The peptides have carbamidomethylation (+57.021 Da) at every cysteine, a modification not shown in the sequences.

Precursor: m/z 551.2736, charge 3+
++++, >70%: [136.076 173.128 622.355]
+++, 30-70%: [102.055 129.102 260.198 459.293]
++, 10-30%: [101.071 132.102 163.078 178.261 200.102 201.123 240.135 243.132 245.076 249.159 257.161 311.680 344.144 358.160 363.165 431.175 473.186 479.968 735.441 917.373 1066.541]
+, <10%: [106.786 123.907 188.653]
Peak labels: 132.102: y1+ +L, 260.198: y2+ +K, 459.293: y4+ +AQ, 622.355: y5+ +Y, 311.680: y5++, 735.441: y6+ +L, 201.123: b2+ +SI, 431.175: b4+ +DD, 917.373: b8+, 173.128: a2+, 200.102: int(AQ), 243.132: int(LE), 245.076: int(ED), 257.161: int(QK), 344.144: int(IDD), 358.160: int(DLE), 363.165: int(YAQ), 473.186: int(DDLE), 101.071: imm. Q, 102.055: imm. E, 136.076: imm. Y
Potential peptides: {"SIDDLEDELYAQKL": 0.99}
PTMs: none; Elemental formula: C72H114N16O28; Calculated mass: 1650.7988 Da; Mass error: +0.1 ppm; Matched intensity: 81%; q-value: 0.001; Neutral mass: 1650.799 Da; Cleavage: one end was not made by the enzyme; Stretches of unproven order: S1-I2, L5-E8, A11-Q12

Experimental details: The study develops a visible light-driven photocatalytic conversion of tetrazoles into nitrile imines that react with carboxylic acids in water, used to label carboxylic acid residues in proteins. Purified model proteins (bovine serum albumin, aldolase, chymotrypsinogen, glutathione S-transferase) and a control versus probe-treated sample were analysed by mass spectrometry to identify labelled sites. Digestion of the proteins employed trypsin. Precursors were fragmented using HCD.